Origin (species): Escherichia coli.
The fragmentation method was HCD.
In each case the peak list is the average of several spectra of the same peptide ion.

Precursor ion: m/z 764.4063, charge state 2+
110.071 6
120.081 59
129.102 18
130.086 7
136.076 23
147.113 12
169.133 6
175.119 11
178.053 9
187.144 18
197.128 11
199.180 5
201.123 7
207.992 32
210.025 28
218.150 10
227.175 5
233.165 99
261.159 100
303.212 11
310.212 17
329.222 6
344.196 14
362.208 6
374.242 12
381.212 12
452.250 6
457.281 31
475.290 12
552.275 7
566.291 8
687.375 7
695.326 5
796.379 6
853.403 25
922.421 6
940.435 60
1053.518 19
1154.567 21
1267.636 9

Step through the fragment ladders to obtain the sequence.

Precursor (2+) at m/z 764.4063: neutral mass 1526.798 Da.

With water plus a proton (19.018) as the starting point, the y ladder from the C-terminus reads:
y1 147.113: +128.095 = K
y2 218.150: +71.037 = A
y3 381.212: +163.062 = Y
y4 452.250: +71.038 = A
y5 566.291: +114.041 = N
y7 796.379: +230.088 = a mass that would fit E + T
y8 853.403: +57.024 = G
y9 940.435: +87.032 = S
y10 1053.518: +113.083 = L/I
y11 1154.567: +101.049 = T
Taking the last y ion from MH+ leaves 373.24 = residues not identified by this step

Reading the b ions from the N-terminus, with a proton (1.007) as the start:
b2 261.159: +260.152 = a mass that would fit F + L/I
b3 374.242: +113.083 = L/I
b4 475.290: +101.048 = T

These singly charged ions give only part of the sequence: <260.152>LTLSG<230.088>NAYAK. Mass does not tell L from I, so L stands for either.

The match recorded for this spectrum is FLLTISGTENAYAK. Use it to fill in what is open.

FL accounts for the 260.152 gap (calc. 260.152).
TE accounts for the 230.088 gap (calc. 230.090).
Calculated mass 1526.798 Da; observed 1526.798 Da.

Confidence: confident, 99%
Fragment annotation:
120.081: imm F
129.102: y1-H2O+
130.086: y1-NH3+
136.076: imm Y
147.113: y1+
199.180: int(LL-CO)
201.123: y2-NH3+
218.150: y2+
227.175: int(LL)
233.165: a2+
261.159: b2+
374.242: b3+
381.212: y3+
452.250: y4+
457.281: b4-H2O+
475.290: b4+
566.291: y5+
796.379: y7+
853.403: y8+
922.421: y9-H2O+
940.435: y9+
1053.518: y10+
1154.567: y11+